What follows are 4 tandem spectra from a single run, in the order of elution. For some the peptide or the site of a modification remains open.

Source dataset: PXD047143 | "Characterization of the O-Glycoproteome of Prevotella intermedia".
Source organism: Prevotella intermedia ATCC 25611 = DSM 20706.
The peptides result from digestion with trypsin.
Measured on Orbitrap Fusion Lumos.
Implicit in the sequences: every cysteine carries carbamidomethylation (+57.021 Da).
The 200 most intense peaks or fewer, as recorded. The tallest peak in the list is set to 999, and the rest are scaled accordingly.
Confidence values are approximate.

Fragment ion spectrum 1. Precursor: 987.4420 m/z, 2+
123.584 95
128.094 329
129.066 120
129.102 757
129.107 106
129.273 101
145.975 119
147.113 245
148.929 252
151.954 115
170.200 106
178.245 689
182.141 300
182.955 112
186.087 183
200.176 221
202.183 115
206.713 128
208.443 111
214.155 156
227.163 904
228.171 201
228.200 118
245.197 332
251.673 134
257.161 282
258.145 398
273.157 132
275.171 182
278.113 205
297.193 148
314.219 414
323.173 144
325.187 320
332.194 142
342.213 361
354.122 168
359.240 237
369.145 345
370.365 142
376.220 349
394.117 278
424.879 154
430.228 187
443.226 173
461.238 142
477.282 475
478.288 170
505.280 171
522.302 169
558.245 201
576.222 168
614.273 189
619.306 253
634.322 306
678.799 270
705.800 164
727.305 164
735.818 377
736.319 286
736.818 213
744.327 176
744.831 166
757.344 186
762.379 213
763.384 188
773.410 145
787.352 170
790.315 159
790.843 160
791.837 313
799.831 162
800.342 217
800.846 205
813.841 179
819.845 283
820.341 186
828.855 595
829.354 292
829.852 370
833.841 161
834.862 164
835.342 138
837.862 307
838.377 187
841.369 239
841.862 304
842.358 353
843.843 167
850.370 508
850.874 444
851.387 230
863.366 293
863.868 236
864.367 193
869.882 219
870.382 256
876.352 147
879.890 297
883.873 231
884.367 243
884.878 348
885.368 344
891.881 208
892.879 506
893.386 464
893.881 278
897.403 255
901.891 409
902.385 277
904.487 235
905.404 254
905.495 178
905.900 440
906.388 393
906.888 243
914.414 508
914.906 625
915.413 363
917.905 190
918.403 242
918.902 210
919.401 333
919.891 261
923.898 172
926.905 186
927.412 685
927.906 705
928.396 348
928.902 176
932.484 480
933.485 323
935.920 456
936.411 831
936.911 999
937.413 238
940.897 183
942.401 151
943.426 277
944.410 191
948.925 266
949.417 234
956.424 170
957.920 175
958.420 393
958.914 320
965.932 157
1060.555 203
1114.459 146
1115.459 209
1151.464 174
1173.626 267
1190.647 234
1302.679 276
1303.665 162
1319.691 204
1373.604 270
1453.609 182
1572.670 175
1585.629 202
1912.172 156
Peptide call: unassigned

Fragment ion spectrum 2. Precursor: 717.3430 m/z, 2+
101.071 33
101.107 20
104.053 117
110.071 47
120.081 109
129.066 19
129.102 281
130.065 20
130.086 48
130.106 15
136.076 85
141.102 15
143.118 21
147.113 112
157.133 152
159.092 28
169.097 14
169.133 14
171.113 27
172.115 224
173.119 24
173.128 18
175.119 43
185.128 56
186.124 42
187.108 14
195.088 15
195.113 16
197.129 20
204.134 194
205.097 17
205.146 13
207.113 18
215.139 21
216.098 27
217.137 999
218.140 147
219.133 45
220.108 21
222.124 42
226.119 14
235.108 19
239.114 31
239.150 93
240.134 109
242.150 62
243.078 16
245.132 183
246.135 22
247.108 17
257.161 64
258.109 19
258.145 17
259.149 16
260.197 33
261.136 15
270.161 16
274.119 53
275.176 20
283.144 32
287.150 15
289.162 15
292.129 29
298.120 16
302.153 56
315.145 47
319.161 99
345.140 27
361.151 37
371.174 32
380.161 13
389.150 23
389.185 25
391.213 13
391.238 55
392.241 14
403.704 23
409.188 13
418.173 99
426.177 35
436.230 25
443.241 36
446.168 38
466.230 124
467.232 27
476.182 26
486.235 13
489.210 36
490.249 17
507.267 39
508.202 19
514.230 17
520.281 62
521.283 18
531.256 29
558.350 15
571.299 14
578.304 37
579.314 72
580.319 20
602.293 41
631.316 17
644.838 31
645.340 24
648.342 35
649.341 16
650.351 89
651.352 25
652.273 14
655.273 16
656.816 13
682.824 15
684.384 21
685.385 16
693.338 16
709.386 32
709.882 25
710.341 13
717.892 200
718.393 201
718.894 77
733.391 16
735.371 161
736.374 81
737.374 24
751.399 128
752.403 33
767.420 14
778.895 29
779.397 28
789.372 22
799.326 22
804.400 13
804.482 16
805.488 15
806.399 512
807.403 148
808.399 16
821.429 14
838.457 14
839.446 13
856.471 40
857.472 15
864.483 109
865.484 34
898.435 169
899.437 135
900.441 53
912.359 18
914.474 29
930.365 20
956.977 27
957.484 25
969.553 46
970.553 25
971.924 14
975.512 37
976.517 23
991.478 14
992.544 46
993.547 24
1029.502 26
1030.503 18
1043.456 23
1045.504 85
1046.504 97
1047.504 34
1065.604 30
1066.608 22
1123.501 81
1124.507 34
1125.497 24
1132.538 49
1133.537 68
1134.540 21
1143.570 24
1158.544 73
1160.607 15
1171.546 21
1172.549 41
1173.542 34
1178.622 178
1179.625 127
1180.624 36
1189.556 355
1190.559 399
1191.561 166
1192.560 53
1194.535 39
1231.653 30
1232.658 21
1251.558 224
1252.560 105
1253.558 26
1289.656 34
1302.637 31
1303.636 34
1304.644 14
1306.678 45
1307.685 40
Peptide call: MIGSFYSQEMLK [fairly confident]
Mods: none; Intensity explained: 43%
Fragment matches: Imm-Q = 101.071, Imm-K = 101.107, Imm-M = 104.053, Imm-F = 120.081, y1-H2O = 129.102, y1-NH3 = 130.086, y1-H2O isotope = 130.106, Imm-Y = 136.076, y1 = 147.113, a2 = 217.137, a2 isotope = 218.140, IGS-H2O internal = 240.134, b2 = 245.132, b2 isotope = 246.135, IGS internal = 258.145, y2 = 260.197, GSF-H2O internal = 274.119, GSF internal = 292.129, b3 = 302.153, SQE internal = 345.140, b4-H2O = 371.174, QEM internal = 389.150, b4 = 389.185, y3 = 391.238, y3 isotope = 392.241, SQEM internal = 476.182, YSQE internal = 508.202, y4 = 520.281, y4 isotope = 521.283, y5-NH3 = 631.316, y5 = 648.342, y5 isotope = 649.341, y6 = 735.371, y6 isotope = 736.374, y6 2nd isotope = 737.374, y7 = 898.435, y7 isotope = 899.437, y7 2nd isotope = 900.441, b9 = 1043.456, y8 = 1045.504, y8 isotope = 1046.504, y8 2nd isotope = 1047.504, y9 = 1132.538, y9 isotope = 1133.537, y9 2nd isotope = 1134.540, y10-H2O = 1171.546, y10 = 1189.556, y10 isotope = 1190.559, y10 2nd isotope = 1191.561, y10 3rd isotope = 1192.560, y11 = 1302.637, y11 isotope = 1303.636, y11 2nd isotope = 1304.644

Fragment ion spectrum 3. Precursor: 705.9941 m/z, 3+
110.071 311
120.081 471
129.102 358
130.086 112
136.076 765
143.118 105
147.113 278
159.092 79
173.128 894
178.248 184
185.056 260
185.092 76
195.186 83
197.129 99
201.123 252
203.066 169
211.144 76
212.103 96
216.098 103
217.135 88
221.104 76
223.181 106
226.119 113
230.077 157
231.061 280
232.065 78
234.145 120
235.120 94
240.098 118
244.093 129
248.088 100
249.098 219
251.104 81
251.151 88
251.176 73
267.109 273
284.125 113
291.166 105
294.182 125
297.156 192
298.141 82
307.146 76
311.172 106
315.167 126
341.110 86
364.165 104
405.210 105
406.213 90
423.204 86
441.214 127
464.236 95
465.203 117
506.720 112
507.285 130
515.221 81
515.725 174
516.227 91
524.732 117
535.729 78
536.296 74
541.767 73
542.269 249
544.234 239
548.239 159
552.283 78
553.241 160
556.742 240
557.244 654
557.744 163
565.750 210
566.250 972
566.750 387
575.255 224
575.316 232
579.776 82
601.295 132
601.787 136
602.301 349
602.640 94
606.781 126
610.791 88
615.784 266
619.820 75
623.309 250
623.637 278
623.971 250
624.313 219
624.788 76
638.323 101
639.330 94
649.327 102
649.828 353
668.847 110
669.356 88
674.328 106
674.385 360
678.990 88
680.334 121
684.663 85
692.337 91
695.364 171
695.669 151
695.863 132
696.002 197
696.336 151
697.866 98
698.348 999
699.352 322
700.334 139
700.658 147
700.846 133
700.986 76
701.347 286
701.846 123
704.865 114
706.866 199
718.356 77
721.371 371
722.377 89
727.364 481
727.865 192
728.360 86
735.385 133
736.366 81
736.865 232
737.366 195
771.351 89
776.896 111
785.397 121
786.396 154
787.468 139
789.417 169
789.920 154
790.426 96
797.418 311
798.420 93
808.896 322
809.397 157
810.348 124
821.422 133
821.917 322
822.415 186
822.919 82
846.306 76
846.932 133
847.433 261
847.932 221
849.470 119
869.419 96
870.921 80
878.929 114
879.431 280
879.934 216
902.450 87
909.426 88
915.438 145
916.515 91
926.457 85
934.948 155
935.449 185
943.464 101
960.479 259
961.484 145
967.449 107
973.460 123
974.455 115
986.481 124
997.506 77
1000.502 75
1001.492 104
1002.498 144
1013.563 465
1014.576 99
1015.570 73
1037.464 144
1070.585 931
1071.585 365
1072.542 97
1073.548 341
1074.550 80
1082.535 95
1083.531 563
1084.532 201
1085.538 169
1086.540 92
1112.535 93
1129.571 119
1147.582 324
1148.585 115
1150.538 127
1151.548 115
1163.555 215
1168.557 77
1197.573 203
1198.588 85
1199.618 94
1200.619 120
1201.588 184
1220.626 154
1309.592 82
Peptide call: no reliable match
Several fragments fit a peptide of similar m/z: SIYDGM(+15.99)DTFLYVPHETSK/3 at m/z 706.99, with y1 = 147.113, b2 = 201.123, y2 = 234.145, y4 = 464.236, y5 = 601.295, y6 = 698.348, y7 = 797.418, y8 = 960.479, y10 = 1220.626

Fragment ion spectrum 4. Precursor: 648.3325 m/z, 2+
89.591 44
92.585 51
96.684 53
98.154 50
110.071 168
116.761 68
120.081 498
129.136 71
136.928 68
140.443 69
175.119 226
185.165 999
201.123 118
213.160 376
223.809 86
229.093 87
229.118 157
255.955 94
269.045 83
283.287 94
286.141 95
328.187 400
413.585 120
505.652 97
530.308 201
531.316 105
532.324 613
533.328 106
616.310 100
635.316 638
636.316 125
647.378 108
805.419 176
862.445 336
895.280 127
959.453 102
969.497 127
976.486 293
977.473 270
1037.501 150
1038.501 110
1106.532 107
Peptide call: unassigned